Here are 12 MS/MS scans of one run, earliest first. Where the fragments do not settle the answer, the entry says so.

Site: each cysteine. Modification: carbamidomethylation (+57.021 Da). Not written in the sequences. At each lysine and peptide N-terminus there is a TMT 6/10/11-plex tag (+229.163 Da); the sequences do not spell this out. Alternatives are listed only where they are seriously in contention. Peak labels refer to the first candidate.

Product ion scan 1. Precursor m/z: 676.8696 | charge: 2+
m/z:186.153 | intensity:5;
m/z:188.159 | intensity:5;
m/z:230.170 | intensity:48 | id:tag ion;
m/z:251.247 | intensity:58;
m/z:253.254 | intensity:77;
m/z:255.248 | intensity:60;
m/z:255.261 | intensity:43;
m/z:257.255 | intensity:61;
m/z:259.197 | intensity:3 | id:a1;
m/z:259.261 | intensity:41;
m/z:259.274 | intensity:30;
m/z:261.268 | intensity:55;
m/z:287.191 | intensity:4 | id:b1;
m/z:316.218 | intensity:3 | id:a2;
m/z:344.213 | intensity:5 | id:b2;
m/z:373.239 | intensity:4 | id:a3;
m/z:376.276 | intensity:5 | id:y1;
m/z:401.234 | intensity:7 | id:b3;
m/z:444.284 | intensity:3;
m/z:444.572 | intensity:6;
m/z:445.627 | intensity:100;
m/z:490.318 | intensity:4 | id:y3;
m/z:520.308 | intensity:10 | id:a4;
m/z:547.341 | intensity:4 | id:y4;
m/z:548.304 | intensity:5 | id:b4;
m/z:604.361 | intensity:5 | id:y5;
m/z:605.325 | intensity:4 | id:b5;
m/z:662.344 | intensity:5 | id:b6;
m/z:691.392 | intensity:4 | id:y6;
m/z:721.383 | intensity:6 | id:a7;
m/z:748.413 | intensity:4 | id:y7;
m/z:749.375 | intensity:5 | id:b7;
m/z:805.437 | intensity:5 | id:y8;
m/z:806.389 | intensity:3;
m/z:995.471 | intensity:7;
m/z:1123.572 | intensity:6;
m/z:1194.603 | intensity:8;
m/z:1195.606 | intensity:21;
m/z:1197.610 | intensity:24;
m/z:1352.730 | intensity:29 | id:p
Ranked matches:
1. GGGFGGSGGGGK (0.90)
Calculated monoisotopic mass: 1351.7250 Da
Share of listed intensity explained: 22%
Order not shown by the fragments: none

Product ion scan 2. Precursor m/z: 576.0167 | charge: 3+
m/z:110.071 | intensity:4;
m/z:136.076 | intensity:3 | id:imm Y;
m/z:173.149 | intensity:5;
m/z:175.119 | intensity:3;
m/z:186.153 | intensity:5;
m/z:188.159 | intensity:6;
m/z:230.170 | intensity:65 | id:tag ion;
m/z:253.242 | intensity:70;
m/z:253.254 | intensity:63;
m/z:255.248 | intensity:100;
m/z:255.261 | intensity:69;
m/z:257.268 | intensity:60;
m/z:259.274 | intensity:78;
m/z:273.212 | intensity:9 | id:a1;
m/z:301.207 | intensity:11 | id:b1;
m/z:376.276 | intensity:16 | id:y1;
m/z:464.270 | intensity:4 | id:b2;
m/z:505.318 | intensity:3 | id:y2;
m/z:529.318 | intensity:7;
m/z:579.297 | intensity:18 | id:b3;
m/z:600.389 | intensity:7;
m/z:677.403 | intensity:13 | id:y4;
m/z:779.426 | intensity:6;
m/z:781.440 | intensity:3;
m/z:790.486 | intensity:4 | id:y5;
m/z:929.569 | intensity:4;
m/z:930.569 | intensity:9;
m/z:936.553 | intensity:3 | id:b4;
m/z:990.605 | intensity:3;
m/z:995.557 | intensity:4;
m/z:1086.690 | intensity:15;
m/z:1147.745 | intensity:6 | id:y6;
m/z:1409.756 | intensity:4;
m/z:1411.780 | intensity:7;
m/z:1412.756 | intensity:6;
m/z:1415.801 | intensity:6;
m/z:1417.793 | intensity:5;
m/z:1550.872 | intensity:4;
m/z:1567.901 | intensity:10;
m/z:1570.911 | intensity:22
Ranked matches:
1. AYDKITAEK (0.90)
Calculated monoisotopic mass: 1725.0281 Da
Share of listed intensity explained: 21%
Source protein: Acyl carrier protein (MGAL_10B071797, A0A8B6CIW7)
Protein positions: 86-94
Protein's organism: Mytilus galloprovincialis
Order not shown by the fragments: T6-A7

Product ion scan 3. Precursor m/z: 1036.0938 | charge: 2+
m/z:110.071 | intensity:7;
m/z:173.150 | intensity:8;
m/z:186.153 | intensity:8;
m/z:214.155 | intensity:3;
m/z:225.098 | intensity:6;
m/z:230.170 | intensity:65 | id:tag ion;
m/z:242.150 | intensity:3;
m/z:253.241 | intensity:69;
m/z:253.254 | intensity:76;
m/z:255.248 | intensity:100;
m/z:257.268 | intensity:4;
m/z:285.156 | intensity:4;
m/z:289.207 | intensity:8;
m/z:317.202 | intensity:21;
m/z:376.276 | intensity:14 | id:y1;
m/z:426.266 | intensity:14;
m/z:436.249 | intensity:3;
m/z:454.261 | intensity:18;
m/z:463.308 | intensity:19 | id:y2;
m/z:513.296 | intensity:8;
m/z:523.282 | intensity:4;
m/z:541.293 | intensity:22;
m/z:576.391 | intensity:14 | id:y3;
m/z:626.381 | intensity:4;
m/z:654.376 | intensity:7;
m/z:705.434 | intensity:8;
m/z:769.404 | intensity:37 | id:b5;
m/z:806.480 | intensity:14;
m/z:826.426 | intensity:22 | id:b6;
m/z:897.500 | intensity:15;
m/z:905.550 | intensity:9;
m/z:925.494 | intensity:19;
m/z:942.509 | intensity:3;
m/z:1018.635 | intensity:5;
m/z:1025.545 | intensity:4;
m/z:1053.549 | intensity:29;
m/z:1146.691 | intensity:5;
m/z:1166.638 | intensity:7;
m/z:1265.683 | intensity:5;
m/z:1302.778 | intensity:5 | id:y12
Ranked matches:
1. GPDNRGGARGTLGGISK (0.90)
Calculated monoisotopic mass: 2070.1700 Da
Share of listed intensity explained: 25%
Order not shown by the fragments: G1-R5, G7-G14

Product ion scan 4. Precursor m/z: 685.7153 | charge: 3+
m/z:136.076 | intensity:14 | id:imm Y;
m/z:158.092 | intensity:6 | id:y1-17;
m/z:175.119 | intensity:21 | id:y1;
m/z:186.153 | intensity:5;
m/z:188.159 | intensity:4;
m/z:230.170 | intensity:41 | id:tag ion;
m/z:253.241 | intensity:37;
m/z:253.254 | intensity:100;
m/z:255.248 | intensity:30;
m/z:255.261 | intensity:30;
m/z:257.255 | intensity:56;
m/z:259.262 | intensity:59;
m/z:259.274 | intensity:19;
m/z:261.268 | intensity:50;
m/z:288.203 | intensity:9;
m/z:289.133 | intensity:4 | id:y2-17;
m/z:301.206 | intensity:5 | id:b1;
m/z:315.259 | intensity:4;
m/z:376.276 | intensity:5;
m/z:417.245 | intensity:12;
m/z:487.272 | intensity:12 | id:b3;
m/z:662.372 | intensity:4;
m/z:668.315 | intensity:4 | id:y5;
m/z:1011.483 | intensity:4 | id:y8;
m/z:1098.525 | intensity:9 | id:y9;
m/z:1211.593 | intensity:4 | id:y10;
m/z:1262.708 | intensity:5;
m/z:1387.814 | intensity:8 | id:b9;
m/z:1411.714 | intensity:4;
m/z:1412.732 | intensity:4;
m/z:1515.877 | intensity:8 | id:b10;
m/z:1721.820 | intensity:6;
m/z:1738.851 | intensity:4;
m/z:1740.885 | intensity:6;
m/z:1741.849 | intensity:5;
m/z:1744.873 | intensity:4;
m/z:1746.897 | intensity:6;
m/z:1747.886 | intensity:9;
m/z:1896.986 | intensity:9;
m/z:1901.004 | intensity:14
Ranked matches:
1. AADKISTLEQYAMR (0.99)
Calculated monoisotopic mass: 2054.1236 Da
Share of listed intensity explained: 22%
Source protein: T-complex protein 1 subunit epsilon (MGAL_10B076912, A0A8B6BGH3)
Protein positions: 436-449
Protein's organism: Mytilus galloprovincialis
Order not shown by the fragments: A2-D3, T7-E9, Y11-M13

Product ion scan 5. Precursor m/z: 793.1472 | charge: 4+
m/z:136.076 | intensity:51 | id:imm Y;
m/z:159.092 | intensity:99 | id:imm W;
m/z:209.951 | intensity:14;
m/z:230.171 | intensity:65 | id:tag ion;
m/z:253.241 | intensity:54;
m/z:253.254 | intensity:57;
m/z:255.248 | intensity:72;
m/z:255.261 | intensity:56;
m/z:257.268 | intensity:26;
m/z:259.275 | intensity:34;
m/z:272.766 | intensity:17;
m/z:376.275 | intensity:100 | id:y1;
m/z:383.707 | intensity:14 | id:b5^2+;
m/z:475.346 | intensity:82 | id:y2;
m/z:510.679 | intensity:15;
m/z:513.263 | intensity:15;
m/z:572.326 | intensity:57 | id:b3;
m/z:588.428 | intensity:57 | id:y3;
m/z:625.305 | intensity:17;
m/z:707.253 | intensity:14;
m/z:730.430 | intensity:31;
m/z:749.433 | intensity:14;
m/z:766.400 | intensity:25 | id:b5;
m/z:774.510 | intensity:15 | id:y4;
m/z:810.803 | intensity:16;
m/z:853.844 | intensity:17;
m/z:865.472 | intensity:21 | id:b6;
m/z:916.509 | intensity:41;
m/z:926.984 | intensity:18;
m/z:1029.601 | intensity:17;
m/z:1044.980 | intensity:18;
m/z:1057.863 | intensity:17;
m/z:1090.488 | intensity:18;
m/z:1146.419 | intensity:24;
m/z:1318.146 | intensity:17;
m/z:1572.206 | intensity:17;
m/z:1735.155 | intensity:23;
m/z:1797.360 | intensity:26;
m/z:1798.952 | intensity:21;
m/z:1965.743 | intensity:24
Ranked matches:
1. NLDHGVLCIGYGTDDSGNDYWLVK (0.90)
Calculated monoisotopic mass: 3168.5592 Da
Share of listed intensity explained: 44%
Source protein: Cathepsin L (MGAL_10B048562, A0A8B6ERX1)
Protein positions: 308-331
Protein's organism: Mytilus galloprovincialis
Order not shown by the fragments: N1-D3, H4-G5, L7-Y20

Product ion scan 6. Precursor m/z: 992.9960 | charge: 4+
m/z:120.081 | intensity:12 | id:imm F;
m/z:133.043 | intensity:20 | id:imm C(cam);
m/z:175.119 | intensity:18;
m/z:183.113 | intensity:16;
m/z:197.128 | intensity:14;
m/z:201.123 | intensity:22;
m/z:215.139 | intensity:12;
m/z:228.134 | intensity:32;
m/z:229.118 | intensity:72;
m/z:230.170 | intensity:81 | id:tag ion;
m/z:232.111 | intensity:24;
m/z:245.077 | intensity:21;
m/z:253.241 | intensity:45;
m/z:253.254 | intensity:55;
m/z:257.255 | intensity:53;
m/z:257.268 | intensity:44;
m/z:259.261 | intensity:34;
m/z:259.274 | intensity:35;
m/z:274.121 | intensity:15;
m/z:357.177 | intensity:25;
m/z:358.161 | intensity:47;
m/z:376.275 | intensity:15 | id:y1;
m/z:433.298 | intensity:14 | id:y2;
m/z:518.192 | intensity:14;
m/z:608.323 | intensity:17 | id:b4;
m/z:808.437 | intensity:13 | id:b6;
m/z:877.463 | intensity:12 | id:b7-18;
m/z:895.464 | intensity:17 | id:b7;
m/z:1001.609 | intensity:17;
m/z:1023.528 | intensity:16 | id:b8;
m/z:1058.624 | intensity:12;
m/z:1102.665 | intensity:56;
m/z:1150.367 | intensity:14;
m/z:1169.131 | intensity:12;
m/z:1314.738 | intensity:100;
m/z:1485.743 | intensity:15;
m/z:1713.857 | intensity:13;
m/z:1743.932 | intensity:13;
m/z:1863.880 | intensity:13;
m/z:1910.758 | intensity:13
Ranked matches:
1. YSGATVSQPSLVISNAGNSDESFYVCSATNSIGK (0.60)
2. something else (0.40)

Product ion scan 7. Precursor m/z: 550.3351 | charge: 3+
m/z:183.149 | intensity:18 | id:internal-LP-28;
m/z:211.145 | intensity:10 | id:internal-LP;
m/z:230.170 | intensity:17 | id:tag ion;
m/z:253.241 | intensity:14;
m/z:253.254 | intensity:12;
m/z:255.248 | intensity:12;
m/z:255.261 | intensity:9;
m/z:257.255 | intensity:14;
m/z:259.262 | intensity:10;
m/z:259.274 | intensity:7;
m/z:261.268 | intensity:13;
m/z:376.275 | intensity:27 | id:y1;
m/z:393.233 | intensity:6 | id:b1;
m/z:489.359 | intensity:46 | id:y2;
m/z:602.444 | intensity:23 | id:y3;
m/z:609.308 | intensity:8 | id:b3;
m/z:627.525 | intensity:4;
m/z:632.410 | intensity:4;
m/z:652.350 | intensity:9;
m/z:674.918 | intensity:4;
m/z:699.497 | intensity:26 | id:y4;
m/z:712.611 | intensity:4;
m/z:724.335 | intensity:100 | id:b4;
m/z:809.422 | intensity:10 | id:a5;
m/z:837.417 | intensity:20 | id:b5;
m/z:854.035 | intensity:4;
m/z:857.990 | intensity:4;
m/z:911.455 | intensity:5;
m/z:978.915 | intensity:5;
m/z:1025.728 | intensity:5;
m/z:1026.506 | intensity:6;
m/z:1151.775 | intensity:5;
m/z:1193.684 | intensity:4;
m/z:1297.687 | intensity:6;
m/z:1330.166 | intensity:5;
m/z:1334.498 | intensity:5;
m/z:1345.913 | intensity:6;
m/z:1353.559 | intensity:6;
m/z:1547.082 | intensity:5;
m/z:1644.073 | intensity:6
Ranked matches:
1. YSEDLLPLLK (0.99)
Calculated monoisotopic mass: 1647.9853 Da
Share of listed intensity explained: 62%
Source protein: Fatty acid amide hydrolase 2 (MGAL_10B065968, A0A8B6C851)
Protein positions: 280-289
Protein's organism: Mytilus galloprovincialis
Order not shown by the fragments: S2-E3

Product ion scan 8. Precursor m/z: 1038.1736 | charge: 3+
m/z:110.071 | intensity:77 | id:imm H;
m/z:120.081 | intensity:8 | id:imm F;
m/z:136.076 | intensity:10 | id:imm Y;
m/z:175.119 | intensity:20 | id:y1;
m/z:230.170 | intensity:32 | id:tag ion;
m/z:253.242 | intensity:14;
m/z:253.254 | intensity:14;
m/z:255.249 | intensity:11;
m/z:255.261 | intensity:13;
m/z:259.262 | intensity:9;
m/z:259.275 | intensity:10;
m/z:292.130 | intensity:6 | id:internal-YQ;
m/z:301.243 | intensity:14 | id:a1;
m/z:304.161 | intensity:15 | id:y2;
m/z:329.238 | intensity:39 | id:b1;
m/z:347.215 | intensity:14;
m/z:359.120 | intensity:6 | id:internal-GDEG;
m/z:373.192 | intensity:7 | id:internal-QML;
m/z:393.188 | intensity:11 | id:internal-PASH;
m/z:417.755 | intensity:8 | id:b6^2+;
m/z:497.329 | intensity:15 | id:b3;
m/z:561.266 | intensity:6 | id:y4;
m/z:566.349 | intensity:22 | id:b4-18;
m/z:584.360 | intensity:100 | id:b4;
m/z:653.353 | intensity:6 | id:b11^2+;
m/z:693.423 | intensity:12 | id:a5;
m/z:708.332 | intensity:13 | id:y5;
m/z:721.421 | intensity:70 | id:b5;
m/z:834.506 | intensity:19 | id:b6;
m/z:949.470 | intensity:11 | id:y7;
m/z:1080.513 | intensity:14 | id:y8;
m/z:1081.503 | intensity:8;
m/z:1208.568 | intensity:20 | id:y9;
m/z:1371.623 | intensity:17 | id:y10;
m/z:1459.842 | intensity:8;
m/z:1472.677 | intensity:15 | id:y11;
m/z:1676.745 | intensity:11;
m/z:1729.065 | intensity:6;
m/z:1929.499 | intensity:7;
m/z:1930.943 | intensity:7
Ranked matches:
1. VPASHIIGDEGMGFTYQMLQFQEER (0.99)
Calculated monoisotopic mass: 3111.4997 Da
Share of listed intensity explained: 82%
Source protein: Citronellyl-CoA dehydrogenase (MGAL_10B019833, A0A8B6DIA7)
Protein positions: 255-279
Protein's organism: Mytilus galloprovincialis
Order not shown by the fragments: P2-A3, I7-G11, M12-F14, L19-Q20, Q22-E23

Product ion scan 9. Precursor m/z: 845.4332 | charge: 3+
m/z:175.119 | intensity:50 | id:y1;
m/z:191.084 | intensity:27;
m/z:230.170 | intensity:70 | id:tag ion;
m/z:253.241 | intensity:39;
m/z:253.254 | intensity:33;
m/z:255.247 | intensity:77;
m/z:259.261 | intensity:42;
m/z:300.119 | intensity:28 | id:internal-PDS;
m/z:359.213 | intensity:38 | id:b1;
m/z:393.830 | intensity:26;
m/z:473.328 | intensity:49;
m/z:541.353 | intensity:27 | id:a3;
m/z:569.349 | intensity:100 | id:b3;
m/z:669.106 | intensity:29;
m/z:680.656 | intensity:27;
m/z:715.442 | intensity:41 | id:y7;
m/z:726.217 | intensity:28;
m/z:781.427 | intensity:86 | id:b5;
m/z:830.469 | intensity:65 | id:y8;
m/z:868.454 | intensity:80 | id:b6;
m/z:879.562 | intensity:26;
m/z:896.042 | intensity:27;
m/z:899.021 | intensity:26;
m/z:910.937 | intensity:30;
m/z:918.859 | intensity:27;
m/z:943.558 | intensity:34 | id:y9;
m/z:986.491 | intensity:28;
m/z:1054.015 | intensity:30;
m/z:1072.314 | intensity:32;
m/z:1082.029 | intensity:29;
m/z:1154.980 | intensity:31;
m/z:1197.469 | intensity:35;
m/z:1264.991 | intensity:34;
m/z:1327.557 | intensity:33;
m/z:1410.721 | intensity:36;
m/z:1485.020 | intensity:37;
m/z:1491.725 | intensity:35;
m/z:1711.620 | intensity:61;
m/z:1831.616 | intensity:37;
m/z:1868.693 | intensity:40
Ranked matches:
1. EPLPDSPFTCM[Oxidation]ALDVTGALVR (0.90)
Calculated monoisotopic mass: 2533.2759 Da
Share of listed intensity explained: 38%
Source protein: Filamin (MGAL_10B000650, A0A8B6DL76)
Protein positions: 959-979
Protein's organism: Mytilus galloprovincialis
Order not shown by the fragments: P2-L3, P4-D5, P7-A12, V15-V20

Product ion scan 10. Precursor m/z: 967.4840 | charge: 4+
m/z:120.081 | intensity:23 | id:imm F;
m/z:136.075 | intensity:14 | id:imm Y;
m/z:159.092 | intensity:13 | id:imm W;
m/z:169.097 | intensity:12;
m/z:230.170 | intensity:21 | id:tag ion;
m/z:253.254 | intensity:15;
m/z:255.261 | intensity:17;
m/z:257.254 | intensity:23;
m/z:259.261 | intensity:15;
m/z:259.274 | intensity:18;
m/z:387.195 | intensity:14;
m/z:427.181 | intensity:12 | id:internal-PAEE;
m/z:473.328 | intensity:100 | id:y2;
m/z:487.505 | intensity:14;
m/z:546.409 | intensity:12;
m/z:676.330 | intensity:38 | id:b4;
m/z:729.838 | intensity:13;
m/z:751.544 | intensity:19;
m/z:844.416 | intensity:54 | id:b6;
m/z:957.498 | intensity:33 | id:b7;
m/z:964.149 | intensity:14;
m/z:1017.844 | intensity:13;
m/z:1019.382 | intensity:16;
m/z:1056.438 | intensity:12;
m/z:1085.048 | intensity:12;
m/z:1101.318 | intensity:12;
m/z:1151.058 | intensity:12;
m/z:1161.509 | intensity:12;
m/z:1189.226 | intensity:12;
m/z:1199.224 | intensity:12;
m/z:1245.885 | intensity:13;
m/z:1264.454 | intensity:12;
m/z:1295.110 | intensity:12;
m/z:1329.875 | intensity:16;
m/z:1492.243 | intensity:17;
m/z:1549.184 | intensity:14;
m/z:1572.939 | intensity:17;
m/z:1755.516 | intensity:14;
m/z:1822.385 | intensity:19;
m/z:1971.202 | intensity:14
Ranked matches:
1. ACSQPAIFATNVPAEEQSEDCLYLNAWVPK (0.60)
2. something else (0.40)

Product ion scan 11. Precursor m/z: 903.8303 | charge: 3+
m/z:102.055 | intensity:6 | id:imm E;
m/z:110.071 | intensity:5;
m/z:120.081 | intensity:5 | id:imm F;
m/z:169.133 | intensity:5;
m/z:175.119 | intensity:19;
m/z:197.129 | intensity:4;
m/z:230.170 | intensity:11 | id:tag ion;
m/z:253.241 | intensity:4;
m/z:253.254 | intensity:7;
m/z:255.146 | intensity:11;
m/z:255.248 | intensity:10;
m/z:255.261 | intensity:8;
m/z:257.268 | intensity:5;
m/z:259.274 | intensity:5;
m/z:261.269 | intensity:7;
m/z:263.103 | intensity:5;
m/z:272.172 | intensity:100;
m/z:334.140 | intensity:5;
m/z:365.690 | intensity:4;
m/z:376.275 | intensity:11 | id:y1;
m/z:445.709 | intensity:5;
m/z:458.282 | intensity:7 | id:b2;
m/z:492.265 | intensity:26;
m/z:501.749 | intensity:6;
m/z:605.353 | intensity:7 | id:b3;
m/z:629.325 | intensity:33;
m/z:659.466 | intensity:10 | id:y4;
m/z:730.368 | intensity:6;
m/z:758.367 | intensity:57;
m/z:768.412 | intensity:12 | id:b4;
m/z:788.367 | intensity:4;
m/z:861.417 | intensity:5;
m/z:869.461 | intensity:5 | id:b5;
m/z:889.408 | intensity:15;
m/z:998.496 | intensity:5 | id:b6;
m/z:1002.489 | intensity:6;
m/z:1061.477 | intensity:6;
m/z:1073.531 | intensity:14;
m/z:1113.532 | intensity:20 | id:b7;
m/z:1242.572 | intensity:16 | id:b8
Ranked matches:
1. IDFYTEDEPVVSINAQGLLK (0.90)
Calculated monoisotopic mass: 2708.4678 Da
Share of listed intensity explained: 23%
Source protein: Neutral alpha-glucosidase AB (MGAL_10B088361, A0A8B6E2Z9)
Protein positions: 151-170
Protein's organism: Mytilus galloprovincialis
Order not shown by the fragments: I1-D2, P9-Q16, G17-L19

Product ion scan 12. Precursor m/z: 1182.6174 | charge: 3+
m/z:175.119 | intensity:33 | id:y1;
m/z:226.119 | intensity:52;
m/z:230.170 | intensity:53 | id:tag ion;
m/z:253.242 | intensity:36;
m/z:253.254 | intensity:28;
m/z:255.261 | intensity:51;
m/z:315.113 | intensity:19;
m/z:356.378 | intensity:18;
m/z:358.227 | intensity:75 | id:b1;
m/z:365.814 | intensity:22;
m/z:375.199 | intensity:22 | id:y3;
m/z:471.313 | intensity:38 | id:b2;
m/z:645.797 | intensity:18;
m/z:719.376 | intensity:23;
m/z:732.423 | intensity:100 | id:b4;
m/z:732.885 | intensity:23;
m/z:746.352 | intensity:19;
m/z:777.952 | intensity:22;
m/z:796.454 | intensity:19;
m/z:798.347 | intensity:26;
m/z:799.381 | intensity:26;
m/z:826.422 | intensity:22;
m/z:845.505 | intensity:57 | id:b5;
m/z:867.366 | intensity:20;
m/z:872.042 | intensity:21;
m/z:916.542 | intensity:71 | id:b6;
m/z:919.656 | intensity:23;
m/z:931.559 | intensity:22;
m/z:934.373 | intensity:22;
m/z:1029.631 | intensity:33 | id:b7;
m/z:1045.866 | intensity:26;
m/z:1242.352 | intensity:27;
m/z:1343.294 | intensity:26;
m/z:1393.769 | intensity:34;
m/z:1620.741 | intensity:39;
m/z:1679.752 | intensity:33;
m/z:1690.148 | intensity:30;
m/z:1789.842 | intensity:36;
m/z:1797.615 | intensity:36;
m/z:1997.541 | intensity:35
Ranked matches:
1. QIFNLAIPQIDTNGNEELEIGEFRSLAER (0.90)
Calculated monoisotopic mass: 3544.8365 Da
Share of listed intensity explained: 36%
Source protein: EF-hand domain-containing protein (MGAL_10B032192, A0A8B6FRN6)
Protein positions: 92-120
Protein's organism: Mytilus galloprovincialis
Order not shown by the fragments: F3-N4, P8-L26, A27-E28

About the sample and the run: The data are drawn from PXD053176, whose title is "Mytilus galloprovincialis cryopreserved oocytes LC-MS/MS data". The origin of the sample is Mytilus galloprovincialis. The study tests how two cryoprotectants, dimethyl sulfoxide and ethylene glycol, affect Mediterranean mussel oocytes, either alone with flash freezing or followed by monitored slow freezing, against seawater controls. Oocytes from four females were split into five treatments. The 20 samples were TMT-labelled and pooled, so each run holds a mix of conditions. Conditions of this sample: material: oocytes; multiplexed conditions: seawater control, DMSO 1.5 M, ethylene glycol 1.5 M, each cryoprotectant with flash freezing or monitored slow freezing; fraction: 5. The digest was prepared with trypsin. The experiment used LTQ Orbitrap Elite as its mass spectrometer.